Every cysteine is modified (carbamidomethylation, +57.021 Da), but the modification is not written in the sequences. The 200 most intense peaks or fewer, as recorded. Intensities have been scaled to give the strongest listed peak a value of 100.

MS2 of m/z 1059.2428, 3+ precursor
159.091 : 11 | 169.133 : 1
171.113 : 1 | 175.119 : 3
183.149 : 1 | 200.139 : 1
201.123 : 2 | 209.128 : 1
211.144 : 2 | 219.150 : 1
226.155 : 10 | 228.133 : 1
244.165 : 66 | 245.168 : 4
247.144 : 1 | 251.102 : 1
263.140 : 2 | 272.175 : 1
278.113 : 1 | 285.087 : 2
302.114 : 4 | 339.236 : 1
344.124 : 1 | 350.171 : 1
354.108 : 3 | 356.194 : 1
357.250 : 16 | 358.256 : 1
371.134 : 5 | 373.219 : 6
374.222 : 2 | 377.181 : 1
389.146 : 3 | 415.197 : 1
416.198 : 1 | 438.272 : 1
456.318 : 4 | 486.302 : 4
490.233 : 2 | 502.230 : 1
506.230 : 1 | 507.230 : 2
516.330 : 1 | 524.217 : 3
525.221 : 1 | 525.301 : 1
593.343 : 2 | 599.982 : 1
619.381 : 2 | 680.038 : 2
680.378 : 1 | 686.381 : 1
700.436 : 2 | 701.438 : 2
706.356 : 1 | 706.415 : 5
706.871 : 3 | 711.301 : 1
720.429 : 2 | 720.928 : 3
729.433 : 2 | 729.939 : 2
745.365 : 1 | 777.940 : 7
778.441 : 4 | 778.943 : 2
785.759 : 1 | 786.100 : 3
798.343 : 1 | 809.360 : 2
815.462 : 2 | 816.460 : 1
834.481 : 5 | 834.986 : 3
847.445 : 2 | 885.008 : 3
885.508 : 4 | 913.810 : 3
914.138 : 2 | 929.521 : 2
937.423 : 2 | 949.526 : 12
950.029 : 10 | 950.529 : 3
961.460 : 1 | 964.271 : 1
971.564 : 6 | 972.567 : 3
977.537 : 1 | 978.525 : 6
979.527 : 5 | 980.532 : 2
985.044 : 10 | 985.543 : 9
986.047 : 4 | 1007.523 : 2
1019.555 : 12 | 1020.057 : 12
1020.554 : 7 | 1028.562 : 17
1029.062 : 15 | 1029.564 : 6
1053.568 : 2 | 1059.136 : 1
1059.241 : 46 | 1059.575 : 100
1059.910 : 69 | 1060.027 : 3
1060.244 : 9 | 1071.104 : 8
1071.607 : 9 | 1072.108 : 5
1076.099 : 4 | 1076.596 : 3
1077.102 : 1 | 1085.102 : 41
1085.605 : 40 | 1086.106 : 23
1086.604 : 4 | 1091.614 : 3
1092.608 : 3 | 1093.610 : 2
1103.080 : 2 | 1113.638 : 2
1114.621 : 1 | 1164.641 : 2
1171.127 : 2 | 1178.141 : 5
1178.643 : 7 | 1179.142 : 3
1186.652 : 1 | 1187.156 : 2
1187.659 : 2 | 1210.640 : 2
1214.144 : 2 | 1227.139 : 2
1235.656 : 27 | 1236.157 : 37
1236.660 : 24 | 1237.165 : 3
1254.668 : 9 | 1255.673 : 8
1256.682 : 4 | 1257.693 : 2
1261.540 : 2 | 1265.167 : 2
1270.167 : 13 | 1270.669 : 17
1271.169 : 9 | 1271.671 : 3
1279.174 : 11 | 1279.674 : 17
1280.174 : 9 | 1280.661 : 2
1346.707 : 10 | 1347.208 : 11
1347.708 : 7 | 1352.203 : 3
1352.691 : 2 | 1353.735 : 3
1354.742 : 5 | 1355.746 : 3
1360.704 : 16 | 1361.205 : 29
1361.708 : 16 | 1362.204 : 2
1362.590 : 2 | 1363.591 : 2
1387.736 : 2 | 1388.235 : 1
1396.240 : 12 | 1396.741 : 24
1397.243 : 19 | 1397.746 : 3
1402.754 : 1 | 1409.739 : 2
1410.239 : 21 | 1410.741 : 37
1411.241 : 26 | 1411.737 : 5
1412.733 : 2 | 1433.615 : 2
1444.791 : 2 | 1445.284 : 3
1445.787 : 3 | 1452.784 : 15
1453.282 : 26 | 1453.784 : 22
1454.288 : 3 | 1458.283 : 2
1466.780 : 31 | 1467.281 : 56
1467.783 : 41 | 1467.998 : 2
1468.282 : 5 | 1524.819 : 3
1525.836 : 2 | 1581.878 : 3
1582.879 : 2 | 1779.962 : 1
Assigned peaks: 244.165 -> y2 +PK, 357.250 -> y3 +L, 456.318 -> y4 +V, 619.381 -> y5 +Y, 706.415 -> y6 +S, 1007.523 -> y8 +WD, 1103.080 -> y20^2+, 247.144 -> b2 +FV, 516.330 -> b4 +IR, 971.564 -> b8, 1113.638 -> b10 +AA, 720.429 -> b13^2+ +AVR, 777.940 -> b14^2+ +D, 834.481 -> b15^2+ +I, 885.008 -> b16^2+ +T, 949.526 -> b17^2+ +E, 985.044 -> b18^2+ +A, 1028.562 -> b19^2+ +S, 1085.102 -> b20^2+ +I, 1178.141 -> b21^2+ +W, 1235.656 -> b22^2+ +D, 1279.174 -> b23^2+ +S, 1360.704 -> b24^2+ +Y, 1410.239 -> b25^2+ +V, 1466.780 -> b26^2+ +L, 226.155 -> y2-H2O, 339.236 -> y3-H2O, 1265.167 -> y23-NH3^2+, 1019.555 -> b19-H2O^2+, 1076.099 -> b20-H2O^2+, 1227.139 -> b22-NH3^2+, 1270.167 -> b23-H2O^2+, 1352.203 -> b24-NH3^2+, 219.150 -> a2, 1053.568 -> p-NH3^3+, 1059.241 -> p^3+, 171.113 -> int AV, 183.149 -> int LP-CO, 200.139 -> int NI-CO, 201.123 -> int SI, 211.144 -> int LP, 228.133 -> int NI, 251.102 -> int SY, 263.140 -> int YV, 302.114 -> int WD, 350.171 -> int SYV, 371.134 -> int WDS-H2O, 389.146 -> int WDS, 415.197 -> int IWD, 502.230 -> int SIWD, 159.091 -> imm(W), 245.168 -> y2 isotope, 358.256 -> y3 isotope, 720.928 -> b13^2+ isotope, 778.441 -> b14^2+ isotope, 778.943 -> b14^2+ 2nd isotope, 834.986 -> b15^2+ isotope, 885.508 -> b16^2+ isotope, 950.029 -> b17^2+ isotope, 950.529 -> b17^2+ 2nd isotope, 972.567 -> b8 isotope, 985.543 -> b18^2+ isotope, 986.047 -> b18^2+ 2nd isotope, 1020.057 -> b19-H2O^2+ isotope, 1020.554 -> b19-H2O^2+ 2nd isotope, 1029.062 -> b19^2+ isotope, 1029.564 -> b19^2+ 2nd isotope, 1059.575 -> p^3+ isotope, 1059.910 -> p^3+ 2nd isotope, 1060.244 -> p^3+ 3rd isotope, 1076.596 -> b20-H2O^2+ isotope, 1077.102 -> b20-H2O^2+ 2nd isotope, 1085.605 -> b20^2+ isotope, 1086.106 -> b20^2+ 2nd isotope, 1086.604 -> b20^2+ 3rd isotope, 1178.643 -> b21^2+ isotope, 1179.142 -> b21^2+ 2nd isotope, 1236.157 -> b22^2+ isotope, 1236.660 -> b22^2+ 2nd isotope, 1237.165 -> b22^2+ 3rd isotope, 1270.669 -> b23-H2O^2+ isotope, 1271.169 -> b23-H2O^2+ 2nd isotope, 1271.671 -> b23-H2O^2+ 3rd isotope, 1279.674 -> b23^2+ isotope, 1280.174 -> b23^2+ 2nd isotope, 1361.205 -> b24^2+ isotope, 1361.708 -> b24^2+ 2nd isotope, 1362.204 -> b24^2+ 3rd isotope, 1410.741 -> b25^2+ isotope, 1411.241 -> b25^2+ 2nd isotope, 1411.737 -> b25^2+ 3rd isotope, 1467.281 -> b26^2+ isotope, 1467.783 -> b26^2+ 2nd isotope, 1468.282 -> b26^2+ 3rd isotope
Likeliest peptide: FVIRNIVEAAAVRDITEASIWDSYVLPK, firm
Modifications: none
Intensity explained: 75%
Backbone bonds with an ion: 18 of 27
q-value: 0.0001

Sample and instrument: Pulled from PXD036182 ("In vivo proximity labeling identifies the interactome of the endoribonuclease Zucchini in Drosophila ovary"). Species: Drosophila melanogaster. The sample: material: ovary; genotype: transgenic Zucchini-TurboID; treatment: bait: Zucchini-TurboID; extract: streptavidin-enriched biotinylated peptides. The protein sample was treated with trypsin for digestion. Instrument: Orbitrap Eclipse, HCD.